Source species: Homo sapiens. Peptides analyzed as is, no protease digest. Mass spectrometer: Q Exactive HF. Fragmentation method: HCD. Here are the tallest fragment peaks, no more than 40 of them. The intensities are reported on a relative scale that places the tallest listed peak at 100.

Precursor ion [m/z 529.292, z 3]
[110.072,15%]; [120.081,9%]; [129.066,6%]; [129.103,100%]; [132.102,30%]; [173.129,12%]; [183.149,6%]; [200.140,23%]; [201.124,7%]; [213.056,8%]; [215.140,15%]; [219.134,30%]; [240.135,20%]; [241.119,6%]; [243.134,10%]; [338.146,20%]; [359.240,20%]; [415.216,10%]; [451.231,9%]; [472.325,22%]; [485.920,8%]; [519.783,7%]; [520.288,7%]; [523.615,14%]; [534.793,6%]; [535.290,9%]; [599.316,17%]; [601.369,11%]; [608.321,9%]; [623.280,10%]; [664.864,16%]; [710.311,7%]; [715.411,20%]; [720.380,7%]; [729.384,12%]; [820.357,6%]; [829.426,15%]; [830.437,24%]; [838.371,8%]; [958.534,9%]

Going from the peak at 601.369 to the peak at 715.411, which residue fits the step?
The step is 114.042; asparagine (N) has residue mass 114.043 and matches it.

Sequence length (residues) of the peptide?
Residues: 13.

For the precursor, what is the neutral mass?
Evaluating 3 × (m/z − 1.00728) gives 1584.854 Da.

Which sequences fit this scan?
KEIEQKDNEIARL (confident, 99%)

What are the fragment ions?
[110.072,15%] [n/a]; [120.081,9%] [n/a]; [129.066,6%] [n/a]; [129.103,100%] [n/a]; [132.102,30%] [y1]; [173.129,12%] [n/a]; [183.149,6%] [n/a]; [200.140,23%] [n/a]; [201.124,7%] [n/a]; [213.056,8%] [n/a]; [215.140,15%] [internal EI-CO]; [219.134,30%] [n/a]; [240.135,20%] [b2-H2O]; [241.119,6%] [b2-NH3]; [243.134,10%] [internal EI]; [338.146,20%] [n/a]; [359.240,20%] [y3]; [415.216,10%] [n/a]; [451.231,9%] [n/a]; [472.325,22%] [y4]; [485.920,8%] [n/a]; [519.783,7%] [n/a]; [520.288,7%] [n/a]; [523.615,14%] [precursor-NH3+++]; [534.793,6%] [y9-H2O++]; [535.290,9%] [y9-NH3++]; [599.316,17%] [y10-H2O++]; [601.369,11%] [y5]; [608.321,9%] [y10++]; [623.280,10%] [n/a]; [664.864,16%] [y11++]; [710.311,7%] [n/a]; [715.411,20%] [y6]; [720.380,7%] [y12-H2O++]; [729.384,12%] [y12++]; [820.357,6%] [n/a]; [829.426,15%] [n/a]; [830.437,24%] [y7]; [838.371,8%] [n/a]; [958.534,9%] [y8]
Likely co-fragmented peptide: AEHLGDSQSL [z=2] - 219.13 is y2 | 338.15 is b3 | 451.23 is b4 | 623.28 is b6 | 710.31 is b7 | 838.37 is b8